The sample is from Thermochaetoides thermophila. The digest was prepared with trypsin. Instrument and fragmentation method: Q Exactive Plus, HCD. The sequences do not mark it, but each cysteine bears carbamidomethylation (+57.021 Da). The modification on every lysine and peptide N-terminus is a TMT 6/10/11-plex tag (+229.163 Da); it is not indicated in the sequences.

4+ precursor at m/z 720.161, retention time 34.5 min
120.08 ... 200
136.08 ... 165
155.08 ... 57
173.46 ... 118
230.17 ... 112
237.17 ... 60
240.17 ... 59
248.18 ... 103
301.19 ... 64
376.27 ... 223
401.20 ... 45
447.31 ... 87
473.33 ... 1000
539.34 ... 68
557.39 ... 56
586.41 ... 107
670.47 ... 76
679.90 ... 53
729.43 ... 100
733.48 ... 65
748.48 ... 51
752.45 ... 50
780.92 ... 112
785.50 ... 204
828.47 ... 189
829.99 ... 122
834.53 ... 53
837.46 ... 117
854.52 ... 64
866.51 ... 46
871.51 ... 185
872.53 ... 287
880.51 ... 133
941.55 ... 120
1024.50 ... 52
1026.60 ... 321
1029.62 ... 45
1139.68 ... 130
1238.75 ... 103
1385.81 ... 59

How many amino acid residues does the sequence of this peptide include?
23 amino acid residues.

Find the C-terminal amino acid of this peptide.
Lysine, K.

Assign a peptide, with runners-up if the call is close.
LTLLDSPGIVFPSTASSQTFIPK, almost certain, 99%

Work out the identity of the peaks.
[(376.27, "y1"), (473.33, "y2"), (237.17, "y2 2+"), (586.41, "y3"), (733.48, "y4"), (834.53, "y5"), (557.39, "b3"), (670.47, "b4"), (785.50, "b5"), (872.53, "b6"), (1026.60, "b8"), (1139.68, "b9"), (1238.75, "b10"), (1385.81, "b11"), (854.52, "b6-H2O"), (155.08, "PG internal"), (120.08, "F immonium"), (230.17, "tag ion")]

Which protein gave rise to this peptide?
Putative GTP binding protein (CTHT_0059920, G0SEW3, Chaetomium thermophilum), residues 368 to 390.

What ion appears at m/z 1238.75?
The ion b10 gives the peak at m/z 1238.75; it corresponds to the first 10 residues (LTLLDSPGIV), charge 1+.